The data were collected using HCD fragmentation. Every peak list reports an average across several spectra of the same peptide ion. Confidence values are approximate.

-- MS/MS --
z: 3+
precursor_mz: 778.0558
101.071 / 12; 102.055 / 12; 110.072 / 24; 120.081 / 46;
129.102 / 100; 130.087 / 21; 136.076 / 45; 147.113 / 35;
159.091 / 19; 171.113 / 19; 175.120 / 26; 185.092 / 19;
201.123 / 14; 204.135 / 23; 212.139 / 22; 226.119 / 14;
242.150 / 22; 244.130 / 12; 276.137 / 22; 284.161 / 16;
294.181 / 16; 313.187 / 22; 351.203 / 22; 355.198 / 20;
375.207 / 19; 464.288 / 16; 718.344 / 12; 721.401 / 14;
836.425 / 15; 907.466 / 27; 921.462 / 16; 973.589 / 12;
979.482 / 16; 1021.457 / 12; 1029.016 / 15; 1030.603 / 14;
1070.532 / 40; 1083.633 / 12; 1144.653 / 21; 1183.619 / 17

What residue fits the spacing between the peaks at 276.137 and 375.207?
The observed gap, 99.070, agrees with the residue mass of valine (V), 99.068.

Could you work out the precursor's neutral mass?
Subtract 1.00728 from the m/z and multiply the result by 3: 2331.146 Da.

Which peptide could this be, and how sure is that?
M(ox)KVDIDTSDKLYADAWLGFK (0.99)

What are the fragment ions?
120.081 → Imm-F
129.102 → y(1)-H2O+
130.087 → y(1)-NH3+
136.076 → Imm-Y
147.113 → y(1)+
159.091 → Imm-W
171.113 → internal LG
212.139 → b(2)-CH4SO+
244.130 → internal DK
276.137 → b(2)+
294.181 → y(2)+
351.203 → y(3)+
375.207 → b(3)+
464.288 → y(4)+
718.344 → b(6)+
721.401 → y(6)+
836.425 → y(7)+
907.466 → y(8)+
979.482 → y(17)++
1021.457 → b(9)+
1029.016 → y(18)++
1070.532 → y(9)+
1183.619 → y(10)+

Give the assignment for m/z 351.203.
Assignment for m/z 351.203: y(3)+, i.e. the last 3 residues (GFK), charge 1+.

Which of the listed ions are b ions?
b2, b3, b6 and b9.